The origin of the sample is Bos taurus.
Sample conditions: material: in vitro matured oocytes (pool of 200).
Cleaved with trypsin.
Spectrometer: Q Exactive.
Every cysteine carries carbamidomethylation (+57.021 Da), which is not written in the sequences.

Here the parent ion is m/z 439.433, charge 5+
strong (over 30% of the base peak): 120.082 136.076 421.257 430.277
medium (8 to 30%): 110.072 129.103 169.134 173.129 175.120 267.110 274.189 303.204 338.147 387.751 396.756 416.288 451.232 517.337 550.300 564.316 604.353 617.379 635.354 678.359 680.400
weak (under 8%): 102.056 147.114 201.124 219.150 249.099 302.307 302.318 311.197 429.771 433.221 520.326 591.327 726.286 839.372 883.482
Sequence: IEHTWDGFPVKHEPVFVR - high
Molecular formula: C104H149N27O26
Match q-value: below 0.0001
Measured neutral mass: 2192.129 Da
Peak identities: 102.056 -> imm E | 110.072 -> imm H | 120.082 -> imm F | 175.120 -> y1+ | 274.189 -> y2+ | 421.257 -> y3+ | 520.326 -> y4+ | 591.327 -> internal PVKHE | 604.353 -> y10++ | 617.379 -> y5+ | 839.372 -> b7+ | 883.482 -> y7+